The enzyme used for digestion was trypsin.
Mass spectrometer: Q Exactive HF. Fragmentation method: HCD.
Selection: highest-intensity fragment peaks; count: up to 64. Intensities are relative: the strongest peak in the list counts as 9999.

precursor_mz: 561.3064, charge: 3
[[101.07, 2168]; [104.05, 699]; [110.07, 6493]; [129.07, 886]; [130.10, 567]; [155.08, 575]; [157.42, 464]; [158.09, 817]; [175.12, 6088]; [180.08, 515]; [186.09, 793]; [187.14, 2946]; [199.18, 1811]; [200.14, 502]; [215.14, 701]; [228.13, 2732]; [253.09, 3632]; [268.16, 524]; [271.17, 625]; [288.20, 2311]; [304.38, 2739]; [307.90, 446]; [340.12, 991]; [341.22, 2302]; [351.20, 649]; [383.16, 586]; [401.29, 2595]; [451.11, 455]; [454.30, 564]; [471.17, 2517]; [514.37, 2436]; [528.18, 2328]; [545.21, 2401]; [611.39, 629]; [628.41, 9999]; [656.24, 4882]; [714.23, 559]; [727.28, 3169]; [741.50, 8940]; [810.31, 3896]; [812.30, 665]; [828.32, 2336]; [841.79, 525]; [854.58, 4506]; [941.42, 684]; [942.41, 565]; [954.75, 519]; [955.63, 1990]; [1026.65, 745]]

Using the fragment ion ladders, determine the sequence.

Taking the precursor at m/z 561.3064 with its charge of 3+, we get a neutral mass of 1680.897 Da.

y ions in order from the C-terminus, measured from water plus a proton (19.018):
y1 175.12: +156.10 = R
y2 288.20: +113.08 = L/I
y3 401.29: +113.09 = L/I
y4 514.37: +113.08 = L/I
y5 628.41: +114.04 = N
y6 741.50: +113.09 = L/I
y7 854.58: +113.08 = L/I
y8 955.63: +101.05 = T
y9 1026.65: +71.02 = A
Mass difference, last y ion to MH+: 655.25 = an open gap

The b ladder begins at 1.007 (a proton) and is read from the N-terminus:
b2 253.09: +252.08 = a gap that fits D + H (order open)
b3 340.12: +87.03 = S
b4 471.17: +131.05 = M
b5 528.18: +57.01 = G
b6 656.24: +128.06 = Q
b7 727.28: +71.04 = A
b8 828.32: +101.04 = T

Together the steps give [252.08 Da]SMGQATLLNLLLR, with each open stretch written as its mass. Read L as L or I.

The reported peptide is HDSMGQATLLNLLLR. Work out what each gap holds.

The gap of 252.08 is HD, calculated 252.086.
Its calculated mass is 1680.898 Da, and the precursor gives 1680.897.

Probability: 0.99
Labelled peaks:
101.07	immonium Q
104.05	immonium M
110.07	immonium H
158.09	y1-NH3
175.12	y1
186.09	GQ internal
187.14	TL-CO internal
200.14	LN-CO internal
215.14	TL internal
228.13	LN internal
253.09	b2
271.17	y2-NH3
288.20	y2
340.12	b3
341.22	LLN internal
401.29	y3
454.30	LLNL internal
471.17	b4
514.37	y4
528.18	b5
611.39	y5-NH3
628.41	y5
656.24	b6
727.28	b7
741.50	y6
810.31	b8-H2O
828.32	b8
854.58	y7
955.63	y8
1026.65	y9